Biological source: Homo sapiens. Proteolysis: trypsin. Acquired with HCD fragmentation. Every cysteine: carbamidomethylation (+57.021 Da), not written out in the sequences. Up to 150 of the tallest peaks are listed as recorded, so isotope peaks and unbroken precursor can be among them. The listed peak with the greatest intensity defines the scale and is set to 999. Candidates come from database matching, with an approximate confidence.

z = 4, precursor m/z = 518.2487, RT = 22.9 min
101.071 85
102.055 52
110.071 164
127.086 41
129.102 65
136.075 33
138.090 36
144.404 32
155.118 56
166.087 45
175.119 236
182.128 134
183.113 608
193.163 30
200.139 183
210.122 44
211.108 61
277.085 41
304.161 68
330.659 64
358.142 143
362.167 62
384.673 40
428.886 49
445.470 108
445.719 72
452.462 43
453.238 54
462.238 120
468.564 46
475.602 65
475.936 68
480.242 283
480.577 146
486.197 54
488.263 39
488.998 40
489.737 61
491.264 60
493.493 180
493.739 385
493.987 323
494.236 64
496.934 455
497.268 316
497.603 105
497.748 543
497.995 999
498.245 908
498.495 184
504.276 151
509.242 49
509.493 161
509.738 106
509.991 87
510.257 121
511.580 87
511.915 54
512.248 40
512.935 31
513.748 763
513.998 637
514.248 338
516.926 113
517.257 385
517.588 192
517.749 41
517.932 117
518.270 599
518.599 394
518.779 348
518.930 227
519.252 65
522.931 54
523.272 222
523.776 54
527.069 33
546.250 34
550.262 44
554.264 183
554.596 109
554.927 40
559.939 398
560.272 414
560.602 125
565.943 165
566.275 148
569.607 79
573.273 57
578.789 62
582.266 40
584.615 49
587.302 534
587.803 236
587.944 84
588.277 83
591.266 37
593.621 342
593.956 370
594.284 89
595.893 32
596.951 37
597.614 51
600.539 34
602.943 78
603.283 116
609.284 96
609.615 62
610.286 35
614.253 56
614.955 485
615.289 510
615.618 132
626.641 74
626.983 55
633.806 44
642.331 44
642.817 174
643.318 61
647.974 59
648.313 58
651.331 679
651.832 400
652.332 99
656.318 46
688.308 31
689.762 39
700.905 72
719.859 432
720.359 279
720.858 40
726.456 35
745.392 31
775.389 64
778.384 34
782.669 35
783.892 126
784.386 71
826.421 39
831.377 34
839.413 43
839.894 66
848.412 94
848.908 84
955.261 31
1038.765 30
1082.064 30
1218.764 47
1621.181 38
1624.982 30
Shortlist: {"QVM(ox)EQHQQQRQESLER": 0.99}
Calculated monoisotopic mass: 2068.9708 Da; Error: -2.5 ppm
Ion assignments: a1 at 101.071 | imm. E at 102.055 | imm. H at 110.071 | y1 at 175.119 | a2 at 200.139 | b2-H2O at 210.122 | b2-NH3 at 211.108 | int. M(ox)E at 277.085 | y2 at 304.161 | b3-NH3 at 358.142 | y11^3 at 480.242 | y11^3+i at 480.577 | b4-H2O at 486.197 | y4 at 504.276 | prec-H2O^4 at 513.748 | prec-NH3^4 at 513.998 | prec-NH3^4+i at 514.248 | y12^3 at 522.931 | y8^2 at 523.272 | y8^2+i at 523.776 | y13^3 at 565.943 | y13^3+i at 566.275 | y9-NH3^2 at 578.789 | y9^2 at 587.302 | y9^2+i at 587.803 | y14^3 at 614.955 | y14^3+i at 615.289 | y14^3+2i at 615.618 | y10-H2O^2 at 642.331 | y10-NH3^2 at 642.817 | y10-NH3^2+i at 643.318 | y15^3 at 647.974 | y15^3+i at 648.313 | y10^2 at 651.331 | y10^2+i at 651.832 | y10^2+2i at 652.332 | y11^2 at 719.859 | y11^2+i at 720.359 | y11^2+2i at 720.858 | y12^2 at 783.892 | y13-H2O^2 at 839.413 | y13-NH3^2 at 839.894 | y13^2 at 848.412 | y13^2+i at 848.908